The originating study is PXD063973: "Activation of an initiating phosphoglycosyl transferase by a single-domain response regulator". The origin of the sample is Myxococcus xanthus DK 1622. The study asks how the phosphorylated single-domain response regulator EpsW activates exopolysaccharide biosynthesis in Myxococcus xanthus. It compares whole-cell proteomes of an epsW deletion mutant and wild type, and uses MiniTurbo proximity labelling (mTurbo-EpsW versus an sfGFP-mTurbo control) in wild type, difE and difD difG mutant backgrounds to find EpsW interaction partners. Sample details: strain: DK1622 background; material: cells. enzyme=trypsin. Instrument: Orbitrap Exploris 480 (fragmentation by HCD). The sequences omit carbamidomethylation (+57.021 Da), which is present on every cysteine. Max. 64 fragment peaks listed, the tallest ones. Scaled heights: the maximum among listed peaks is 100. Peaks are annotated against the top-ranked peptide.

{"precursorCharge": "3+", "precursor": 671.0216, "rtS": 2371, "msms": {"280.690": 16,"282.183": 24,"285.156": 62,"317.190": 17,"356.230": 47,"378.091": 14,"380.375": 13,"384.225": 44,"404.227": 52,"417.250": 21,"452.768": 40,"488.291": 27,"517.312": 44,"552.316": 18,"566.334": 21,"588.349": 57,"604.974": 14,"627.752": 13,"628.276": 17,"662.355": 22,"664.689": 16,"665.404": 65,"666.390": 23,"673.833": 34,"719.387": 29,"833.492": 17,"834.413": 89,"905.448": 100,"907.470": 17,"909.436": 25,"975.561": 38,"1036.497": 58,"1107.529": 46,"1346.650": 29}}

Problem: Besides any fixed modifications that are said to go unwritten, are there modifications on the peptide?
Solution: No, none to report.

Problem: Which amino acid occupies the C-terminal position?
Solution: Arginine, written R.

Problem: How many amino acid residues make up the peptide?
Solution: It has 21 residues.

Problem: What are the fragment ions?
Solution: 905.448 [y9], 834.413 [y8], 665.404 [b7], 285.156 [b3], 1036.497 [y10], 588.349 [y6], 404.227 [y4], 356.230 [a4], 1107.529 [y11], 517.312 [y5], 384.225 [b4], 975.561 [b11], 673.833 [y14(2+)], 1346.650 [y14], 719.387 [y7], 282.183 [internal PAL], 552.316 [b6], 317.190 [y3], 833.492 [b9]

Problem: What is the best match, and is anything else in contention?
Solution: VQGVPALPAAAMADMALSAAR
Confidence in the match: 99%

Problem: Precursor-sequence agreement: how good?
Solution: Calculation gives m/z 671.0203, hence an error of +1.9 ppm.

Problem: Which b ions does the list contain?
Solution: b3, b4, b6, b7, b9 and b11.

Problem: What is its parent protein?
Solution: Polyketide synthase (MXAN_4527, Q1D3S8), residues 959 to 979.